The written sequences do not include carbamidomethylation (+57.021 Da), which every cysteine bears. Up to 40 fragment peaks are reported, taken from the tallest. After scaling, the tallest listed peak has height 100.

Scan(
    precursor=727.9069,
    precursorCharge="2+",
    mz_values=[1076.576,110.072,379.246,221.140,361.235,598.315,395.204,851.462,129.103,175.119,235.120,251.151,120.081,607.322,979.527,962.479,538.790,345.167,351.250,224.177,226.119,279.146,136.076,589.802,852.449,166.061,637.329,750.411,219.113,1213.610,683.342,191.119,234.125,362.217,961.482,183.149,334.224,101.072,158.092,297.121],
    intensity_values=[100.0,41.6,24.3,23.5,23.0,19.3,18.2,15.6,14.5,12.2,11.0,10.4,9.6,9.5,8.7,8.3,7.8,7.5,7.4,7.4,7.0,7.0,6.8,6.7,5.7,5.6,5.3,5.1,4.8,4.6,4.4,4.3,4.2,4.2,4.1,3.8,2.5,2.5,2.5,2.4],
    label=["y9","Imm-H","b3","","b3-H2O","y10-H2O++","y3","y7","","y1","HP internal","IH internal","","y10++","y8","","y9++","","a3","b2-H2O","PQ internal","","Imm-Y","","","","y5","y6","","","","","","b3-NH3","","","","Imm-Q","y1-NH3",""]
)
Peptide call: KIHPQTIIEGYR
ID confidence: 0.99
PTMs: none
Monoisotopic mass: 1453.8041 Da
Intensity explained: 74%
Backbone bonds with an ion: 8 of 11
From protein: T-complex protein 1 subunit beta (NCU02207, Q7S465)
Organism: Neurospora crassa
Precursor neutral mass: 1453.799 Da
Order not shown by the fragments: K1-I2, I8-E9, G10-Y11

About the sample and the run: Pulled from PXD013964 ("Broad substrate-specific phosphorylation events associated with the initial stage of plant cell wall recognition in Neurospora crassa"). The material is from Neurospora crassa. Conditions of this sample: strain: FGSC 2489; genotype: wild type; medium: Vogel's salts, pre-grown on 2% sucrose; treatment: D-xylose; dose: 2 mM; time: 2 minute. Cleavage enzyme: trypsin. The instrument used was Q Exactive.